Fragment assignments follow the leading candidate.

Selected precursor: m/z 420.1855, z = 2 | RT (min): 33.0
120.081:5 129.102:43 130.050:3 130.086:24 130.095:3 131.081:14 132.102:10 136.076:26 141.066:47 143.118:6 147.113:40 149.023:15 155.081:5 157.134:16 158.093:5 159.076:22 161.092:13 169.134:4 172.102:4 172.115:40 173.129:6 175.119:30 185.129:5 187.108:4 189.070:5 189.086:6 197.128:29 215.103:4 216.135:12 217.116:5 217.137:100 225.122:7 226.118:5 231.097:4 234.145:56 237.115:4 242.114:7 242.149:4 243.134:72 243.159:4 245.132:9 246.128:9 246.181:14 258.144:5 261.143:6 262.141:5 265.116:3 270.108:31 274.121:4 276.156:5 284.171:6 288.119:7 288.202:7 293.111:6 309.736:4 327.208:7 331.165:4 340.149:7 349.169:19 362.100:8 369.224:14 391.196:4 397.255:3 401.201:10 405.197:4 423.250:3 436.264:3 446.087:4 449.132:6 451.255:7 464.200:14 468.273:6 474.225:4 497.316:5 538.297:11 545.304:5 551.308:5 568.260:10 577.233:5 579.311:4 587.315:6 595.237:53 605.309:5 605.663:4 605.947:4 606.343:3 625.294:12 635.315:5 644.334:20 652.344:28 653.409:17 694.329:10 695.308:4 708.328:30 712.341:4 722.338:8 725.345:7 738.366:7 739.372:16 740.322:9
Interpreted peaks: 147.113: y1 | 234.145: y2 | 349.169: y3 | 464.200: y4 | 595.237: y5 | 708.328: y6 | 245.132: b2 | 129.102: y1-H2O | 130.086: y1-NH3 | 216.135: y2-H2O | 217.116: y2-NH3 | 331.165: y3-H2O | 577.233: y5-H2O | 217.137: a2 | 362.100: int. MDD | 449.132: int. MDDS
Proposed sequence: MIMDDSK (confident)
Chemical formula: C33H58N8O13S2; Cleavages seen: 6 of 6; Protein: Neuropilin-1 (NRP1, O14786); Residues: 528-534; Organism: Homo sapiens

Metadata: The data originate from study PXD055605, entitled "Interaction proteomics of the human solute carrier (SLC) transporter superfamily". Sample organism: Homo sapiens. Conditions of this sample: strain: HEK 293 Jump In T-REx; material: cells; genotype: overexpression of strep-HA-tagged SLC15A3; treatment: doxycycline induction; dose: 1 µg/mL doxycycline; time: 24 h induction; medium: high-glucose DMEM with 10% FBS; extract: StrepTactin affinity purification. Proteolytic enzyme: trypsin. Instrument = Q Exactive; fragmentation = HCD.